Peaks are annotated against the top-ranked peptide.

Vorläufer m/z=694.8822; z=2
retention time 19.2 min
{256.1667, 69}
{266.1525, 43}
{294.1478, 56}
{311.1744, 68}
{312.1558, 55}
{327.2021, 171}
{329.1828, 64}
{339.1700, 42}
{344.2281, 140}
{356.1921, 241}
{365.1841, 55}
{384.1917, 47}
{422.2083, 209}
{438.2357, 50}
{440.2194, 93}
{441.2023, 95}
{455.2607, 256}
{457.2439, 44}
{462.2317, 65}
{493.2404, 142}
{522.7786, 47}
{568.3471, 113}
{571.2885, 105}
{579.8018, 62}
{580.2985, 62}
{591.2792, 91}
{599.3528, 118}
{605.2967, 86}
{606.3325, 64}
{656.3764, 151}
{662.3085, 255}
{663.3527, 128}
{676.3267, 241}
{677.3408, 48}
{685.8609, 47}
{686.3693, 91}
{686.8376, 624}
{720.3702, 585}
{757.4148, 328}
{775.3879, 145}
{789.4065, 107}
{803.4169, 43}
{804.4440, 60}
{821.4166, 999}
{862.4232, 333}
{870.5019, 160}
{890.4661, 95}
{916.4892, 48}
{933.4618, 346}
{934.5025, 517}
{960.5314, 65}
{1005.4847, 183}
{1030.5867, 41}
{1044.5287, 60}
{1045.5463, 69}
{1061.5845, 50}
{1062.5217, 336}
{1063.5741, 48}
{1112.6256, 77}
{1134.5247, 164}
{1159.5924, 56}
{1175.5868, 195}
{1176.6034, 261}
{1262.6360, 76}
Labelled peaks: 365.18 y3 | 422.21 y4 | 493.24 y5 | 606.33 y6 | 663.35 y7 | 720.37 y8 | 821.42 y9 | 934.50 y10 | 1176.60 y12 | 327.20 b3 | 455.26 b4 | 568.35 b5 | 599.35 y7-CH4SO | 656.38 y8-CH4SO | 757.41 y9-CH4SO | 803.42 y9-H2O | 870.50 y10-CH4SO | 916.49 y10-H2O | 1045.55 y11-NH3 | 522.78 y11-H2O^2+ | 1159.59 y12-NH3 | 579.80 y12-H2O^2+ | 580.30 y12-NH3^2+ | 438.24 b4-NH3 | 686.37 p-NH3^2+ | 356.19 internal-INQ
Match: VINQLTGGLAGM[Oxidation]AK - 99%
Formula: C59H105N17O19S
Calculated monoisotopic mass: 1387.7493 Da
Order not shown by the fragments: V1-I2, M12-K14
Likely interfering peptide: QSLEASLAETEGR, 2+, precursor 695.84. Ions: 329.18 b3 | 462.23 y4 | 662.31 y6 | 862.42 y8 | 933.46 y9 | 1175.59 y11

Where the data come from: The enzyme used for digestion was trypsin. Note that the data were acquired on Orbitrap Exploris 480 with HCD fragmentation.